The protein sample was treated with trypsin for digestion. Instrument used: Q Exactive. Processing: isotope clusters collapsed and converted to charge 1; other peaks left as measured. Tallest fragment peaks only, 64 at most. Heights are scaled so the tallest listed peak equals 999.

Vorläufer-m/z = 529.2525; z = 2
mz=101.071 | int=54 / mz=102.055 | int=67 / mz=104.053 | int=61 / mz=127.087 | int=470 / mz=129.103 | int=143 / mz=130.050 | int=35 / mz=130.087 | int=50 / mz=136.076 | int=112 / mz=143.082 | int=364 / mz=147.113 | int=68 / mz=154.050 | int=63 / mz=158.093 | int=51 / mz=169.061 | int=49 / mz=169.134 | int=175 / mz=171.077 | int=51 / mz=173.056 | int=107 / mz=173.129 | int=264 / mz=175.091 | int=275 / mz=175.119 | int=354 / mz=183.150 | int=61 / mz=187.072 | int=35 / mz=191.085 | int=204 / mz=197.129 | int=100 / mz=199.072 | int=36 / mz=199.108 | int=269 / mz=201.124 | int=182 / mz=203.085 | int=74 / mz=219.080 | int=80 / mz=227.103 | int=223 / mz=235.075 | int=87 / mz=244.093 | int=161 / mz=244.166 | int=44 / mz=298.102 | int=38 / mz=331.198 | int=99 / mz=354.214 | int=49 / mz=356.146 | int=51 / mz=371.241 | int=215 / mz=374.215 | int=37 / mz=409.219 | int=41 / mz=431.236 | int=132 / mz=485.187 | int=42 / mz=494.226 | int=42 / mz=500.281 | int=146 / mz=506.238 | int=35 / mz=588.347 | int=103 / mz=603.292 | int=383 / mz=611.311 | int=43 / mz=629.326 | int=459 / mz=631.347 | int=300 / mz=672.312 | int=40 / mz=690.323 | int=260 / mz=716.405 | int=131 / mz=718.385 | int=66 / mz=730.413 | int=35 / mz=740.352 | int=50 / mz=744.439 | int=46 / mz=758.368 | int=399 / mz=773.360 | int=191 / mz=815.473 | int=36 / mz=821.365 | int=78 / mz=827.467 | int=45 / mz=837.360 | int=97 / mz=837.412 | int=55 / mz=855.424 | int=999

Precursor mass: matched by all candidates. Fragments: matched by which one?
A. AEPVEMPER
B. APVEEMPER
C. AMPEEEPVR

It is C, AMPEEEPVR.

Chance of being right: 0.99
Ions assigned: imm(E) = 102.06, imm(M) = 104.05, y1-NH3 = 158.09, a2 = 175.09, y1 = 175.12, b2 = 203.09, y3-NH3 = 354.21, int PEE = 356.15, y3 = 371.24, int PEEE = 485.19, y4 = 500.28, y5-H2O = 611.31, y5 = 629.33, y6-H2O = 740.35, y6 = 758.37, y7-H2O = 837.41, y7 = 855.42